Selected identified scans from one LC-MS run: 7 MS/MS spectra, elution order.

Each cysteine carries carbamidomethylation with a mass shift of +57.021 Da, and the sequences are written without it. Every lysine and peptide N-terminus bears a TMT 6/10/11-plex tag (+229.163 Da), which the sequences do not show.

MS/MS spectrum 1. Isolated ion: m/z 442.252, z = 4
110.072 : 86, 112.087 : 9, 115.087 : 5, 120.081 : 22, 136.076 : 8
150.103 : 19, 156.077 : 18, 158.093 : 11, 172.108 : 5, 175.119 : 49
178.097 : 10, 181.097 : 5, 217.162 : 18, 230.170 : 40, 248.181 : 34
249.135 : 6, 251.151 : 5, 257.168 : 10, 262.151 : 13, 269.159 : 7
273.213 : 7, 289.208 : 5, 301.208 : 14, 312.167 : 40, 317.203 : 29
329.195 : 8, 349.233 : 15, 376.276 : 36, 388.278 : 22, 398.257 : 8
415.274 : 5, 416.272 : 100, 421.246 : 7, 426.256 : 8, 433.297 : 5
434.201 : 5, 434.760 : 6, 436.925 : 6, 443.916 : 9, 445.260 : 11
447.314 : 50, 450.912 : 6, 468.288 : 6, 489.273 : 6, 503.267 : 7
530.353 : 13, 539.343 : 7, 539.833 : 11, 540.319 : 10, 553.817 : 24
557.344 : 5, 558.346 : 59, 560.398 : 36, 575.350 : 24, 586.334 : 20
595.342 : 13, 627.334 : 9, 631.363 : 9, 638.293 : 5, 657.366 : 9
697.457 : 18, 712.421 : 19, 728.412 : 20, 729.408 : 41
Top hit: SVPM(+15.99)GNTHHLAK - 99%
Ions assigned: 110.07 (immonium H), 230.17 (intact tag), 289.21 (a1), 317.20 (b1), 349.23 (y4++), 376.28 (y1), 388.28 (a2), 398.26 (b2-H2O), 416.27 (b2), 447.31 (y2), 450.91 (y10+++), 468.29 (y6++), 553.82 (y8++), 560.40 (y3), 627.33 (y9++), 697.46 (y4)

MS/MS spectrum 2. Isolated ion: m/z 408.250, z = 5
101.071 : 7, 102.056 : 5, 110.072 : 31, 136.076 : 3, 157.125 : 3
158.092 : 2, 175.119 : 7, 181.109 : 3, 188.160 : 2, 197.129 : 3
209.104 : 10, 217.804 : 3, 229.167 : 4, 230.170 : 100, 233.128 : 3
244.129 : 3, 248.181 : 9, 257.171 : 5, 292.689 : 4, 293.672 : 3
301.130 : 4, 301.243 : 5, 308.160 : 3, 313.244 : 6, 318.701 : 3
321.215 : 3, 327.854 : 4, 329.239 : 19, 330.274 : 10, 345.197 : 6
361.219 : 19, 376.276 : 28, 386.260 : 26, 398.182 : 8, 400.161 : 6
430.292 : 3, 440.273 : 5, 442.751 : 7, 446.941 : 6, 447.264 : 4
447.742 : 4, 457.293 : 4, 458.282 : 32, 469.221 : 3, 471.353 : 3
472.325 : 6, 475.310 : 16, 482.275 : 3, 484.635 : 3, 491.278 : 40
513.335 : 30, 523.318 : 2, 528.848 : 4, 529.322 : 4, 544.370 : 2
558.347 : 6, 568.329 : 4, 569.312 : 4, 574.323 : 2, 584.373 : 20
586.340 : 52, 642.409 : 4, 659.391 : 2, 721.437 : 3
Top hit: VEQLKPYHAHK - 99%
Ions assigned: 101.07 (immonium Q), 102.06 (immonium E), 110.07 (immonium H), 136.08 (immonium Y), 181.11 (internal HA-CO), 209.10 (internal HA), 230.17 (intact tag), 257.17 (y2++), 292.69 (y3++), 301.13 (internal YH), 301.24 (a1), 327.85 (y6+++), 329.24 (b1), 361.22 (y4++), 376.28 (y1), 398.18 (internal PYH), 430.29 (a2), 440.27 (b2-H2O), 442.75 (y5++), 446.94 (y7+++), 458.28 (b2), 469.22 (internal PYHA), 471.35 (internal LK), 484.64 (y8+++), 491.28 (y6++), 513.34 (y2), 528.85 (b5++), 558.35 (a3), 568.33 (b3-H2O), 569.31 (b3-NH3), 584.37 (y3), 586.34 (b3), 721.44 (y4)

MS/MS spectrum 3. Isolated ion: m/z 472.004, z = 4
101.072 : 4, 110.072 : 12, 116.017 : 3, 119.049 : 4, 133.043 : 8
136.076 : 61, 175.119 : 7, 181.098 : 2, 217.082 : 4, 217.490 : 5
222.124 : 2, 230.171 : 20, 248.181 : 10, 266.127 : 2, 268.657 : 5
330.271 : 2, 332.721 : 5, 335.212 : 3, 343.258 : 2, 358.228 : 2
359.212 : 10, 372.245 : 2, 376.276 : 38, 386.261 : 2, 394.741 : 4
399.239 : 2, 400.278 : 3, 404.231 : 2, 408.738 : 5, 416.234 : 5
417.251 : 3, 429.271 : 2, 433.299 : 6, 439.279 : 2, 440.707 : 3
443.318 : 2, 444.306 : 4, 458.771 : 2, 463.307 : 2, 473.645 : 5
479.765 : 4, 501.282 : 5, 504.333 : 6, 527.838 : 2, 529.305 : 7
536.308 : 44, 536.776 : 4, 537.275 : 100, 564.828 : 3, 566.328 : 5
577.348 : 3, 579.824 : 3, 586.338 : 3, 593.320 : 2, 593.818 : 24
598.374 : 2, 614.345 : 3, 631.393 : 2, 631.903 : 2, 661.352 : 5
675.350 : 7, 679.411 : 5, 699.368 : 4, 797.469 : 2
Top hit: SASRPTEDLYCK - 90%
Ions assigned: 133.04 (immonium C(cam)), 136.08 (immonium Y), 230.17 (intact tag), 268.66 (y2++), 376.28 (y1), 479.77 (b7++), 536.31 (y2), 537.28 (b8++), 593.82 (b9++), 614.35 (b4-NH3), 675.35 (b10++), 699.37 (y3)

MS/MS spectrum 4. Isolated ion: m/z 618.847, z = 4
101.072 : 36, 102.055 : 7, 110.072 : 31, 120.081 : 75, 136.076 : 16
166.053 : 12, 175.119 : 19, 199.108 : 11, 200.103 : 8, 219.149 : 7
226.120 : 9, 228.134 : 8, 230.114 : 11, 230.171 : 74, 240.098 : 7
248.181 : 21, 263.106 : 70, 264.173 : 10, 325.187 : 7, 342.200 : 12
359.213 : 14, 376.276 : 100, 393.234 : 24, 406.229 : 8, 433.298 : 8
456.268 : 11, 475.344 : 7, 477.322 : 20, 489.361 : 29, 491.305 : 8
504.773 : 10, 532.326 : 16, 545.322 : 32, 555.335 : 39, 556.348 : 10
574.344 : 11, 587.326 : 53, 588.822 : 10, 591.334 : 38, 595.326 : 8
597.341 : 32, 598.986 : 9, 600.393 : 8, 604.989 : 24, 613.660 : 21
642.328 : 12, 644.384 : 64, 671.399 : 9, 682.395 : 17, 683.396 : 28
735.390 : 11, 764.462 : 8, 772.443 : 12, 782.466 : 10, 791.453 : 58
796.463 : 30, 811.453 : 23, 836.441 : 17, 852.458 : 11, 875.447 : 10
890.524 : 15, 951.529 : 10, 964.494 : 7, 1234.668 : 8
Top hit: EPVQQLTQAQVEQM(+15.99)QLK - 99%
Ions assigned: 101.07 (immonium Q), 102.06 (immonium E), 230.17 (intact tag), 359.21 (b1), 376.28 (y1), 456.27 (b2), 489.36 (y2), 555.34 (b3), 600.39 (y3-NH3), 683.40 (b4), 764.46 (y4), 811.45 (b5)

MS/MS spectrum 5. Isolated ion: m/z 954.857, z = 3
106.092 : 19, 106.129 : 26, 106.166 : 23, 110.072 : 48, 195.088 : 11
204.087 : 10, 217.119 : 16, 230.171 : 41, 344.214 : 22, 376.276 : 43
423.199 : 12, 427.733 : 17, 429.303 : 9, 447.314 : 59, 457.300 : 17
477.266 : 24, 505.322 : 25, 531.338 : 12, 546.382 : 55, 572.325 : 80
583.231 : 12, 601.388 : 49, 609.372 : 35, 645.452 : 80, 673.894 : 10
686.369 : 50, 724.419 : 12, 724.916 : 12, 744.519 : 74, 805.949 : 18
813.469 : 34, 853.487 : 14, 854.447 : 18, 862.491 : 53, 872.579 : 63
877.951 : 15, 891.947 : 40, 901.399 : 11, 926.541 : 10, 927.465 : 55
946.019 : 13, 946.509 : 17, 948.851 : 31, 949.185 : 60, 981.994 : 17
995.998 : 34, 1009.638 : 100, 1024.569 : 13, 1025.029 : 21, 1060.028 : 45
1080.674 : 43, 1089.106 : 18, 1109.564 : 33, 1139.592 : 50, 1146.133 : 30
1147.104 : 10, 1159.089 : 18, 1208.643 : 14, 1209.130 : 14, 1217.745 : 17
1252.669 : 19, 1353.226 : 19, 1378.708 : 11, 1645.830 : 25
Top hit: NIDNPAVADIYTEHAHQVVVAK - 99%
Ions assigned: 110.07 (immonium H), 230.17 (intact tag), 344.21 (b1), 376.28 (y1), 429.30 (a2), 447.31 (y2), 457.30 (b2), 505.32 (y7++), 546.38 (y3), 572.33 (b3), 609.37 (y9++), 645.45 (y4), 673.89 (y10++), 686.37 (b4), 724.42 (y11++), 724.92 (y11++ 13C), 744.52 (y5), 805.95 (y12++), 853.49 (y13-H2O++), 862.49 (y13++), 872.58 (y6), 891.95 (b14++), 927.47 (b15++), 946.51 (y15-H2O++), 948.85 (precursor-H2O+++), 949.19 (precursor-NH3+++), 996.00 (b16++), 1009.64 (y7), 1024.57 (b8), 1060.03 (b17++), 1080.67 (y8), 1089.11 (y18++), 1109.56 (b18++), 1139.59 (b9), 1146.13 (y19++), 1159.09 (b19++), 1217.75 (y9), 1252.67 (b10), 1645.83 (b13)

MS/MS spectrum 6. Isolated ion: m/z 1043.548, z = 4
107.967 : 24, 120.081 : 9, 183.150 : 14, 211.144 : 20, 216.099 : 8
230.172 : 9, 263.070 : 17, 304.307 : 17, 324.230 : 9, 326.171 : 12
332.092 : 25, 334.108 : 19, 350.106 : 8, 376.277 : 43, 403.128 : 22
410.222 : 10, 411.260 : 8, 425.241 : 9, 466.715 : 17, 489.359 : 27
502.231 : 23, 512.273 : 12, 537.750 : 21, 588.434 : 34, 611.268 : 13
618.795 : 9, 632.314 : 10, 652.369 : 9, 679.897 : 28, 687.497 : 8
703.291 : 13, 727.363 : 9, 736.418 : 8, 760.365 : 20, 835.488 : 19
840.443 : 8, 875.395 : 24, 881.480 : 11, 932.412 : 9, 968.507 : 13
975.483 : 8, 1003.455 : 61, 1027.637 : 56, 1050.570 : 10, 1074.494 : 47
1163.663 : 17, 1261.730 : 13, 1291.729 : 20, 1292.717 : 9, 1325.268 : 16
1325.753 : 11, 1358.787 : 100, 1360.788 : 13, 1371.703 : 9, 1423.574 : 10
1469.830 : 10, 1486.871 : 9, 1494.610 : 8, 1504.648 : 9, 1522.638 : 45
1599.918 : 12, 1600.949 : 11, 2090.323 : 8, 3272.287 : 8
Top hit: ETGDQDGAAM(+15.99)DSVPLISPLDVSQLQPSFPDQVVIK - 99%
Ions assigned: 120.08 (immonium F), 183.15 (internal PL-CO), 211.14 (internal PL), 216.10 (internal SQ), 230.17 (intact tag), 263.07 (internal M(+15.99)D), 324.23 (internal PLI), 326.17 (internal PLD), 334.11 (internal AM(+15.99)D), 376.28 (y1), 411.26 (internal PLIS), 425.24 (internal PLDV), 489.36 (y2), 512.27 (internal PLDVS), 588.43 (y3), 632.31 (b4), 652.37 (internal PDQVVI), 679.90 (y10++), 687.50 (y4), 760.37 (b5), 875.40 (b6), 932.41 (b7), 1003.46 (b8), 1027.64 (y7), 1074.49 (b9), 1163.66 (y19++), 1261.73 (y9), 1325.27 (y22++), 1358.79 (y10), 1423.57 (b12), 1469.83 (y11-NH3), 1486.87 (y11), 1504.65 (b13-H2O), 1522.64 (b13), 1599.92 (y12)

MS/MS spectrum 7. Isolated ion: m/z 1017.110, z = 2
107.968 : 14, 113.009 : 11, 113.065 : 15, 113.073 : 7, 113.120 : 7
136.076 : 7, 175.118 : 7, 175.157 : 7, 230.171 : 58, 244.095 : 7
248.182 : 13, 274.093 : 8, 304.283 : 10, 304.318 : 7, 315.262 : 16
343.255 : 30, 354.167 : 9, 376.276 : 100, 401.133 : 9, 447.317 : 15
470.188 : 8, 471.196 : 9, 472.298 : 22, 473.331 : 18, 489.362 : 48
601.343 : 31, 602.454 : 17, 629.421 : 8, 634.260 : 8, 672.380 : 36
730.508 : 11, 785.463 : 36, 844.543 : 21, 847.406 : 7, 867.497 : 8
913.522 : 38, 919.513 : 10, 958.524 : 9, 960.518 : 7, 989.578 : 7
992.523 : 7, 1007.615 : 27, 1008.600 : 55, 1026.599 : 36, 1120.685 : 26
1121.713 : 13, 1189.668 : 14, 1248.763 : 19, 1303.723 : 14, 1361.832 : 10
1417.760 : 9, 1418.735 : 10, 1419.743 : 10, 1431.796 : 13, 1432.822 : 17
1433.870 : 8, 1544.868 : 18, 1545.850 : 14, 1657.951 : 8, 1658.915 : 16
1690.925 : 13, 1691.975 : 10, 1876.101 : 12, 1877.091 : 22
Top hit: IEEALQLYNQIIK - 99%
Ions assigned: 136.08 (immonium Y), 230.17 (intact tag), 315.26 (a1), 343.26 (b1), 376.28 (y1), 472.30 (b2), 489.36 (y2), 601.34 (b3), 602.45 (y3), 672.38 (b4), 730.51 (y4), 785.46 (b5), 844.54 (y5), 913.52 (b6), 1007.62 (y6), 1008.60 (precursor-NH3++), 1026.60 (b7), 1120.69 (y7), 1189.67 (b8), 1248.76 (y8), 1303.72 (b9), 1361.83 (y9), 1431.80 (b10), 1544.87 (b11), 1657.95 (b12), 1690.93 (y12)

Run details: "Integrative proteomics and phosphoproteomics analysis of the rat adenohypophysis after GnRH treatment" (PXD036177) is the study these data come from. The specimen is from Rattus norvegicus. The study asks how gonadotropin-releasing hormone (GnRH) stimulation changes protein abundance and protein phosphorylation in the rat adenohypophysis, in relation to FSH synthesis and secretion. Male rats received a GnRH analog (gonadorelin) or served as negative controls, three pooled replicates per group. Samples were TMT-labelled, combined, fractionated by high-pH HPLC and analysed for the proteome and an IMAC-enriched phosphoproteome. Sample details: material: adenohypophysis; multiplexed conditions: negative control and GnRH (gonadorelin) treated. The protease here was trypsin. These are HCD spectra acquired on Q Exactive HF.